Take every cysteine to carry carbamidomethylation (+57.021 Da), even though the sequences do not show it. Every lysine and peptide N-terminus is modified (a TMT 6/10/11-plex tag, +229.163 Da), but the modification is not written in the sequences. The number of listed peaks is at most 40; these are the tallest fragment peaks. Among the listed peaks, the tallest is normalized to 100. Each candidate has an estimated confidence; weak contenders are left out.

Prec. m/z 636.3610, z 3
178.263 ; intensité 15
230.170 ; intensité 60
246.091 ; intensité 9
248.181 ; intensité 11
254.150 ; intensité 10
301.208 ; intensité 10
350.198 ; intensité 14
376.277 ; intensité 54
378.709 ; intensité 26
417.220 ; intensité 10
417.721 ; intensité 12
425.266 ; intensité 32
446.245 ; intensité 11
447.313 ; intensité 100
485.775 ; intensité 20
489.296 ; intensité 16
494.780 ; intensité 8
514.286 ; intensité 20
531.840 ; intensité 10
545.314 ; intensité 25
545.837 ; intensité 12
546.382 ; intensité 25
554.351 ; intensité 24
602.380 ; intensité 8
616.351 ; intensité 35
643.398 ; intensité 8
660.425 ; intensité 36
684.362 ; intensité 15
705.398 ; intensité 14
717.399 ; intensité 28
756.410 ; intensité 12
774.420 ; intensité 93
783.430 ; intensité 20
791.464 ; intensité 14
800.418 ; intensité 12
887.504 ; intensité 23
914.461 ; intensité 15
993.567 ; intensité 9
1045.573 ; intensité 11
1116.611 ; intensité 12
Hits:
* DTVATGLTGAMNVAK - 99%
Modified residues: only the fixed ones; Chemical formula: C76[13C]8H145N19[15N]2O26S; Monoisotopic mass: 1906.0599 Da; Mass error: +0.6 ppm; Protein match: Perilipin-4 (Plin4, A0A3L7HKZ8); Location: 166-180; Protein's organism: Cricetulus griseus; Observed mass: 1906.061 Da; Order taken from the database: D1-T2, T8-G9
Assigned peaks: 230.17 is whole tag, 246.09 is internal MN, 376.28 is y1, 446.25 is b2, 447.31 is y2, 545.31 is b3, 546.38 is y3, 616.35 is b4, 643.40 is y4-NH3, 660.43 is y4, 717.40 is b5, 756.41 is b6-H2O, 774.42 is b6, 791.46 is y5, 887.50 is b7, 1045.57 is b9, 1116.61 is b10

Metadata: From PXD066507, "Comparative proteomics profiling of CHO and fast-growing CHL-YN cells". The sample derives from Cricetulus griseus. Experimental condition: tmt channels: CHO-K1-IgG cells, CHL-YN-IgG cells, lung tissue (triplicates); fraction: 12. Protease: trypsin. Recorded with HCD fragmentation (instrument: Orbitrap Fusion Lumos).